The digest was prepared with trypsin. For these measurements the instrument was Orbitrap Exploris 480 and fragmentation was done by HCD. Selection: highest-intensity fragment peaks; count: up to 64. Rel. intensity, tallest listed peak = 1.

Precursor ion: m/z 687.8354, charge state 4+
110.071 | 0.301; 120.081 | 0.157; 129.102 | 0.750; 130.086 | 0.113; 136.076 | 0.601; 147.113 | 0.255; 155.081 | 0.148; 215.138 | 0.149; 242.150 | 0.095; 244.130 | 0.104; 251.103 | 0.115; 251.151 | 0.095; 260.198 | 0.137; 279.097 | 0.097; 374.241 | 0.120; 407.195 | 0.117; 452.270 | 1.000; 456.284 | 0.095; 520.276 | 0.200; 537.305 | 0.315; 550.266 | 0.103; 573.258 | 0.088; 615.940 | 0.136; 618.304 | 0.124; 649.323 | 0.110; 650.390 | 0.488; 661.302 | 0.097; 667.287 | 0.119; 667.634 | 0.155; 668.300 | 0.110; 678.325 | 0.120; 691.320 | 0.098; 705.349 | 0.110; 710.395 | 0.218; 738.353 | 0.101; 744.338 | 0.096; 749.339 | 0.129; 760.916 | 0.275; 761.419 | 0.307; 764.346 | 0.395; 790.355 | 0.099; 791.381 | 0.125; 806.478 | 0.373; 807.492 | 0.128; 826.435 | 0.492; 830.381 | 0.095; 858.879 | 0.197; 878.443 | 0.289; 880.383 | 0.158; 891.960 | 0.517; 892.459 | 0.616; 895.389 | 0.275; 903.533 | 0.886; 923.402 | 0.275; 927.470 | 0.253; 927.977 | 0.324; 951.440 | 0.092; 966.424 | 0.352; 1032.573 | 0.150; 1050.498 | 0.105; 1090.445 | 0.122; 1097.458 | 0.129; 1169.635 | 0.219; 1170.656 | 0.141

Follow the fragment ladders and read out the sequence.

The precursor's neutral mass is 2747.312 Da, given m/z 687.8354 and charge 4+.

Reading the y ions from the C-terminus, with water plus a proton (19.018) as the start:
y1 147.113: +128.095 = K
y2 260.198: +113.085 = L/I
y3 374.241: +114.043 = N
y4 537.305: +163.064 = Y
y5 650.390: +113.085 = L/I
y 806.478: +156.088 = a gap that could be R, or G + V
y 903.533: +97.055 = P
y 1032.573: +129.040 = E
y 1169.635: +137.062 = H
Difference between MH+ and the last y ion: 1578.68 = a stretch that the mass alone does not identify

The b ions, taken from the N-terminus, build up from a proton (1.007):
b2 279.097: +278.090 = a gap that could be D + Y, or F + M, or M + M(+15.99)
b3 407.195: +128.098 = K
b4 520.276: +113.081 = L/I
b5 649.323: +129.047 = E
b6 764.346: +115.023 = D
b7 895.389: +131.043 = M
b8 966.424: +71.035 = A
b9 1097.458: +131.034 = M

Between the cleavages of b 1097.458 and y 1169.635, by the precursor mass: 482.23 = a stretch that the mass alone does not identify

These singly charged ions give only part of the sequence: [278.090]KLEDMAM[482.23]HEP[156.088]LYNLK. Any L could be I.

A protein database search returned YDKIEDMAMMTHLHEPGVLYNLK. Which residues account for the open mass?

- YD: calculated 278.090, observed 278.090
- MTHL: calculated 482.231, observed 482.23
- GV: calculated 156.090, observed 156.088
Peptide mass: 2747.312 Da (calculated).

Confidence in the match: 99%
What each peak is: {"110.071": "H immonium", "129.102": "y1-H2O", "130.086": "y1-NH3", "136.076": "Y immonium", "147.113": "y1", "155.081": "int(PG)", "244.130": "int(DK)", "251.103": "a2", "251.151": "int(HL)", "260.198": "y2", "279.097": "b2", "374.241": "y3", "407.195": "b3", "452.270": "y8(2+)", "520.276": "b4", "537.305": "y4", "615.940": "b15(3+)", "649.323": "b5", "650.390": "y5", "667.287": "b17(3+)", "710.395": "y12(2+)", "760.916": "y13(2+)", "761.419": "y13(2+) M+1", "764.346": "b6", "790.355": "b13(2+)", "806.478": "y7", "826.435": "y14(2+)", "830.381": "b21(3+)", "858.879": "b14(2+)", "891.960": "y15(2+)", "892.459": "y15(2+) M+1", "895.389": "b7", "903.533": "y8", "923.402": "b15(2+)", "927.470": "y16(2+)", "927.977": "y16(2+) M+1", "966.424": "b8", "1032.573": "y9", "1050.498": "y18(2+)", "1097.458": "b9", "1169.635": "y10"}